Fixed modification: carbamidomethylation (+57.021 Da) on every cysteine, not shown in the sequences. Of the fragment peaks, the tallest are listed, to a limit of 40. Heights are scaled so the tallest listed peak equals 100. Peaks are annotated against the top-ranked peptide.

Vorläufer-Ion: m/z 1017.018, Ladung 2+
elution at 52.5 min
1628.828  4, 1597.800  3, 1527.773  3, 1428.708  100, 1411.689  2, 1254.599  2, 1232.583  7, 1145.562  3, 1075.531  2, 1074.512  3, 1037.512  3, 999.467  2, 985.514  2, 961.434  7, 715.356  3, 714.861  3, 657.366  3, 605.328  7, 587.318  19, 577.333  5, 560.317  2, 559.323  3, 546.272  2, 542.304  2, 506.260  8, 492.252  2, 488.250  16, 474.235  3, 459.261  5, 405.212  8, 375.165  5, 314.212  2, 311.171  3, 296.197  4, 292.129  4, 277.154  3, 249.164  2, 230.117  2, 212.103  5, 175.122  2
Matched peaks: 175.122 = y1 | 249.164 = a2 | 277.154 = b2 | 292.129 = internal YQ | 296.197 = internal VPV | 405.212 = b3 | 488.250 = b4-H2O | 506.260 = b4 | 546.272 = y4 | 577.333 = a5 | 587.318 = b5-H2O | 605.328 = b5 | 714.861 = y13++ | 715.356 = y13++ iso1 | 961.434 = y8 | 1074.512 = y9 | 1145.562 = y10 | 1232.583 = y11 | 1411.689 = y13-NH3 | 1428.708 = y13 | 1527.773 = y14 | 1597.800 = b15-H2O | 1628.828 = y15
Rank 1: LYQTVPVSAISQAEQQDR [confident, 99%]
Formula: C87H141N25O31; Bond coverage: 10 of 17; Protein: Phycobiliprotein ApcE (apcE, Q55544); Residues: 16-33; Measured neutral mass: 2032.021 Da

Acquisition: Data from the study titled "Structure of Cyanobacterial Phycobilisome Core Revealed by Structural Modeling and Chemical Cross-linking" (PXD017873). This sample is of Synechocystis sp. PCC 6803 substr. GT-S origin. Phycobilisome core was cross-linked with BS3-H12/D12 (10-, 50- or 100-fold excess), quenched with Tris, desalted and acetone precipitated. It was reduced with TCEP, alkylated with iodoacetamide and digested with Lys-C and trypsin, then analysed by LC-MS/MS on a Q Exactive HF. The enzyme used for digestion was trypsin. MS instrument: Q Exactive HF.